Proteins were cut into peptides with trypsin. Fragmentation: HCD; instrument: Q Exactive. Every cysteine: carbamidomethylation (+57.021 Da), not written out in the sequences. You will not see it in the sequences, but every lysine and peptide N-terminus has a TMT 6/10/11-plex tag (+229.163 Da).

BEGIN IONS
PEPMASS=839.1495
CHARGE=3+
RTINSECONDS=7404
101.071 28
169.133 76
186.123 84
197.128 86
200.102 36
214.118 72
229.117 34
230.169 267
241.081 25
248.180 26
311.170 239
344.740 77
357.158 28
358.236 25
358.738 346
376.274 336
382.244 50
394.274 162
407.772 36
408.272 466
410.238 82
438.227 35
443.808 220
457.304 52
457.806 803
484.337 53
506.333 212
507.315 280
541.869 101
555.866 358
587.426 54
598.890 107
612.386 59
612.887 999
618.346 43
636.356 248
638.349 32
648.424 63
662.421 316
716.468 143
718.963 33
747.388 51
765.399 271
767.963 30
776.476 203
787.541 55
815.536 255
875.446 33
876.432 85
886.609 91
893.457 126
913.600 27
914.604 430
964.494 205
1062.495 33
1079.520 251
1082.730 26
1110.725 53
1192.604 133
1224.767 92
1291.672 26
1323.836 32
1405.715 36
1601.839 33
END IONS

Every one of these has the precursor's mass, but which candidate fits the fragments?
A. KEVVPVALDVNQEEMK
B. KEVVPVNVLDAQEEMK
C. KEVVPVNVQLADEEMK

B = KEVVPVNVLDAQEEMK. The b and y ions that match come to 17 for A, 27 for B and 22 for C.

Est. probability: 99%
Fragment ions: 612.887 (b7++), 457.806 (b4++), 408.272 (b3++), 914.604 (b4), 555.866 (b6++), 358.738 (b2++), 376.274 (y1), 662.421 (b8++), 507.315 (y2), 765.399 (y4), 230.169 (whole tag), 815.536 (b3), 1079.520 (y7), 636.356 (y3), 311.170 (int PVN), 506.333 (b5++), 964.494 (y6), 776.476 (b10++), 716.468 (b2), 1192.604 (y8), 893.457 (y5), 1224.767 (b7), 886.609 (a4), 197.128 (int VP), 876.432 (y5-NH3), 186.123 (int VN-CO), 410.238 (int VPVN), 169.133 (int VP-CO), 214.118 (int VN), 787.541 (a3), 587.426 (b1), 1110.725 (b6), 747.388 (y4-H2O), 618.346 (y3-H2O), 1405.715 (y10), 200.102 (int AQ), 438.227 (y5-H2O++), 229.117 (int EV), 1601.839 (y12), 875.446 (y5-H2O), 1062.495 (y7-NH3), 718.963 (b9++), 1323.836 (b8), 638.349 (int PVNVLD), 767.963 (b10-NH3++), 101.071 (imm. Q), 1082.730 (a6), 1291.672 (y9)